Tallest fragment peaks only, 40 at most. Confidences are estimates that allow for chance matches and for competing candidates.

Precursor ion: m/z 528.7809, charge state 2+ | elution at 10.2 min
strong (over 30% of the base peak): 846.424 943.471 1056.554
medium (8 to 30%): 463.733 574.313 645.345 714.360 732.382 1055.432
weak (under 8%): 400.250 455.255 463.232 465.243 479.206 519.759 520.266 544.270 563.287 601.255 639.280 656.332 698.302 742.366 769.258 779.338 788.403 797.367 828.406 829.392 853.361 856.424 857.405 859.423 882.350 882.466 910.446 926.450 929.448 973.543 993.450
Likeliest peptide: LPNSASSGPVK
Confidence in the match: 0.99
Theoretical neutral mass: 1055.5611 Da; Precursor error: -13.1 ppm; From protein: Autophagy-related protein 18 (PDIGIT_LOCUS1948, A0A9W4U682); Protein positions: 363-373; Species: Periconia digitata; Measured neutral mass: 1055.547 Da; Stretches of unproven order: G8-V10
Annotation: {"y4+": 400.250, "y6+": 574.313, "y7+": 645.345, "y8+": 732.382, "y9+": 846.424, "y10+": 943.471, "b10+": 910.446, "y8-H2O+": 714.360, "y9-H2O+": 828.406, "y9-NH3+": 829.392, "y10-NH3+": 926.450, "y10-H2O++": 463.232, "y10-NH3++": 463.733, "b5-H2O+": 465.243, "p-NH3++": 520.266, "p+": 1056.554}

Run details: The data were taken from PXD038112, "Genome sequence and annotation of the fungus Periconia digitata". The origin of the sample is Periconia digitata. Conditions of this sample: strain: Y3 (CNCM I-4278); material: mycelium. Proteolysis: trypsin. Mass spectrometer: timsTOF Pro.